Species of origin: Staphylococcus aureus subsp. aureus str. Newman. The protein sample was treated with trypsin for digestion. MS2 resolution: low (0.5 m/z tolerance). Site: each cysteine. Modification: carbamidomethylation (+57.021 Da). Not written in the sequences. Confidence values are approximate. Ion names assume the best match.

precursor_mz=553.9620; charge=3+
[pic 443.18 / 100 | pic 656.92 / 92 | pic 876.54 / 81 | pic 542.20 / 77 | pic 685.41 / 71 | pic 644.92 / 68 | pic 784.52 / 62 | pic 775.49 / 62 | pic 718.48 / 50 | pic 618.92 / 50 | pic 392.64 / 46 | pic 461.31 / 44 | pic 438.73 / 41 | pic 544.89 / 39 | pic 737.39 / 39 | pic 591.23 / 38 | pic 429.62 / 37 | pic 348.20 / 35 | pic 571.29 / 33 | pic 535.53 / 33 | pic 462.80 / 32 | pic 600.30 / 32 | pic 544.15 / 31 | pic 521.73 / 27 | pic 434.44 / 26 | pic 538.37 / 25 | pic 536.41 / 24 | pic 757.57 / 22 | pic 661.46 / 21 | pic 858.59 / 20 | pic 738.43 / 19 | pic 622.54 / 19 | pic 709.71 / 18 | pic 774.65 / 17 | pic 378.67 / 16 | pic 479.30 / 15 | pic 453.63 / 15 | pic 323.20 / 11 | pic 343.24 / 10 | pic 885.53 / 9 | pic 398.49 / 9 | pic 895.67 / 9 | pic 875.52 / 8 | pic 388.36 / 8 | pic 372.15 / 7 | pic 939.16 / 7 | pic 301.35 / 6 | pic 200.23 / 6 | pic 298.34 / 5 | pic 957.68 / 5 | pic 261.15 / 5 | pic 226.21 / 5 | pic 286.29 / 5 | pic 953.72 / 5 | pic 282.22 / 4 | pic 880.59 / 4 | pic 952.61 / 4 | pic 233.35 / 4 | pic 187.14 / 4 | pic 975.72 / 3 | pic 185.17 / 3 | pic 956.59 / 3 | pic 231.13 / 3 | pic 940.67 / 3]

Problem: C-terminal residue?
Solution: Arginine, symbol R.

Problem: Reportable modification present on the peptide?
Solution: Yes, modified as follows: a heavy SILAC label on R1 and a heavy SILAC label on R15.

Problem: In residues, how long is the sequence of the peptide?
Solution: Residues: 15.

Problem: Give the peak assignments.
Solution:
ion	m/z
y1 +R[Label:13C(6)15N(4)]	185.17
y2 +Y	348.20
y3 +L	461.31
y3^2	231.13
y5 +SI	661.46
y6 +G	718.48
y7 +G	775.49
y7^2	388.36
y8 +T	876.54
y8^2	438.73
y9 +V	975.72
b5	538.37
b6 +F	685.41
b6^2	343.24
b7 +V	784.52
b7^2	392.64
b8 +T	885.53
b8^2	443.18
b11^2 +GGS	544.15
b12^2 +I	600.30
b13^2 +L	656.92
y9-18	957.68
y9-18^2	479.30
b8-18^2	434.44

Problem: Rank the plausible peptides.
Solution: R[Label:13C(6)15N(4)]ADGQFVTGGSILYR[Label:13C(6)15N(4)], near certain, 99%